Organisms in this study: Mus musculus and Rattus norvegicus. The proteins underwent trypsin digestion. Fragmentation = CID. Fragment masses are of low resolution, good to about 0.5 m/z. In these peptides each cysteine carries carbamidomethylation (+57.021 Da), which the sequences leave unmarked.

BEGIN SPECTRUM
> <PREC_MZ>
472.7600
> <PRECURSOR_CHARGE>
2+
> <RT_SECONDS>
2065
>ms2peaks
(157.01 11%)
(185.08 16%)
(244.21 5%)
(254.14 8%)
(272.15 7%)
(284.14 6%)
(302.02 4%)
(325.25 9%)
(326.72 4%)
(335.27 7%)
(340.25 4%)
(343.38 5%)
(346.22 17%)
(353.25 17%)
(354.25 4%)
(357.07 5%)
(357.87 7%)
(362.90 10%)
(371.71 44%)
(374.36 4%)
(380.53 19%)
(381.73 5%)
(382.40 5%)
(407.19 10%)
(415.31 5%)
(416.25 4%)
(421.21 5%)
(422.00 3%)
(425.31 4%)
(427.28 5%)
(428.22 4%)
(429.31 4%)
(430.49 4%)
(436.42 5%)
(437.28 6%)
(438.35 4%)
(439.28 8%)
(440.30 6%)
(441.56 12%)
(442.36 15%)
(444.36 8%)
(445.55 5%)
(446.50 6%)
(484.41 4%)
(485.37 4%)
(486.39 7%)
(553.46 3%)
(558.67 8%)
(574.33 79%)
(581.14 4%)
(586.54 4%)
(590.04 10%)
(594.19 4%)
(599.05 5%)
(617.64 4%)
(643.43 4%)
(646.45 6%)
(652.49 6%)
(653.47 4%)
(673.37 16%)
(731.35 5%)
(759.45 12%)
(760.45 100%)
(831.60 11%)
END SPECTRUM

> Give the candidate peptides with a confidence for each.
LASVDLNGR
P(correct): 99%

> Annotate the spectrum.
346.22: y3; 574.33: y5; 673.37: y6; 760.45: y7; 831.60: y8; 185.08: b2; 272.15: b3; 486.39: b5; 442.36: y4-17; 371.71: y7-18^2+; 254.14: b3-18; 353.25: b4-18; 244.21: a3; 354.25: b4-18 13C

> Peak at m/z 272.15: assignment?
The peak at m/z 272.15 is b3: the first 3 residues (LAS), charge 1+.

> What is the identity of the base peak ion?
At m/z 760.45 the ion is y7, which denotes the last 7 residues (SVDLNGR), charge 1+.

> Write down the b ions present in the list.
b2, b3 and b5.

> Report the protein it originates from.
Neurexin-3 (Nrxn3, Q6P9K9, Mus musculus), residues 1019 to 1027; it is shared, with other genes numbering 10.